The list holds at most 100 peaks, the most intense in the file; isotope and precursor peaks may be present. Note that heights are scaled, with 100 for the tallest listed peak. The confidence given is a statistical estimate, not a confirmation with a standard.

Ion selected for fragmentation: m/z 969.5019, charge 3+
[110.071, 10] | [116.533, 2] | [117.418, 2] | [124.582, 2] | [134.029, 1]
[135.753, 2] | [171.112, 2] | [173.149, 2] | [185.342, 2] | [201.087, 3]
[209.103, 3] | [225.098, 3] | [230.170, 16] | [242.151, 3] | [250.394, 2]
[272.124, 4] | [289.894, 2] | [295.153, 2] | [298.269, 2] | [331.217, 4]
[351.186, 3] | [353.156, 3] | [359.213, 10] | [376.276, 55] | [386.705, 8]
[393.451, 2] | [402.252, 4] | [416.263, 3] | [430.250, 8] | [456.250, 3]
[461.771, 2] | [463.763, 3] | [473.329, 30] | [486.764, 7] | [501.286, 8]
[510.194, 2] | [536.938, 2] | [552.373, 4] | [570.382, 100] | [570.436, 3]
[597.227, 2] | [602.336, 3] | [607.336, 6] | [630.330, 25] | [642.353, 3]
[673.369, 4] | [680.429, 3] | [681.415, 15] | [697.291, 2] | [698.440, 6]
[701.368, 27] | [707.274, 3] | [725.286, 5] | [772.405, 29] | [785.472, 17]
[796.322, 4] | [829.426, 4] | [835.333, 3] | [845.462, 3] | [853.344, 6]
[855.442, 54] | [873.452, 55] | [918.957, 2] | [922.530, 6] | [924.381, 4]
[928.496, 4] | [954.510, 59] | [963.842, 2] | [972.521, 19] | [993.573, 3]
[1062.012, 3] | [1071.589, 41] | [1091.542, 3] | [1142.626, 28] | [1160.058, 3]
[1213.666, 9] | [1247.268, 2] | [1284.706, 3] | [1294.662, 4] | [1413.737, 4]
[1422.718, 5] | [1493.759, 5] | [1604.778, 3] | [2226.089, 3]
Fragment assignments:
m/z 376.28: y1 +K[+229.1629]
m/z 473.33: y2 +P
m/z 570.38: y3 +P
m/z 698.44: y4 +Q
m/z 785.47: y5 +S
m/z 922.53: y6 +H
m/z 461.77: y6(2+)
m/z 993.57: y7 +A
m/z 1294.66: y10 +GED
m/z 1422.72: y12 +GA
m/z 1493.76: y13 +A
m/z 359.21: b1 +[+229.1629]-E
m/z 430.25: b2 +A
m/z 501.29: b3 +A
m/z 630.33: b4 +E
m/z 701.37: b5 +A
m/z 772.41: b6 +A
m/z 873.45: b7 +T
m/z 972.52: b8 +V
m/z 1071.59: b9 +V
m/z 1142.63: b10 +A
m/z 1213.67: b11 +A
m/z 1284.71: b12 +A
m/z 1413.74: b13 +E
m/z 552.37: y3-H2O
m/z 680.43: y4-H2O
m/z 681.42: y4-NH3
m/z 1604.78: y14-H2O
m/z 855.44: b7-H2O
m/z 954.51: b8-H2O
m/z 1160.06: b23-H2O(2+)
m/z 331.22: a1
m/z 402.25: a2
m/z 602.34: a4
m/z 673.37: a5
m/z 845.46: a7
m/z 171.11: internal-VA
m/z 201.09: internal-AE
m/z 209.10: internal-AH
m/z 225.10: internal-HS
m/z 242.15: internal-VAA
m/z 272.12: internal-AAE
m/z 353.16: internal-HSQ
m/z 110.07: immonium H
m/z 230.17: intact tag
Top hit: [+229.1629]-EAAEAATVVAAAEAGAGEDAHSQPPK[+229.1629]
Match probability: 99%
Alternative assignments: -
Chemical formula: C118[13C]8H202N32[15N]2O44
Theoretical neutral mass: 2905.4823 Da
Mass error: +0.5 ppm
Share of listed intensity explained: 86%
Cleavages seen: 22 of 25
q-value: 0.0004
Order not shown by the fragments: G15-A16, G17-D19

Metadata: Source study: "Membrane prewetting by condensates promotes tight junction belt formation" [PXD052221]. The sample material stems from Canis lupus familiaris. APEX2 biotin-phenol labelling, SP3 digestion with trypsin, TMT10plex labelling, high-pH fractionation into 6 fractions, nanoLC on Orbitrap Fusion Lumos, data-dependent acquisition. Experimental condition: strain: MDCK-II. Proteins were subjected to digestion with trypsin. Spectra were acquired on Orbitrap Fusion Lumos.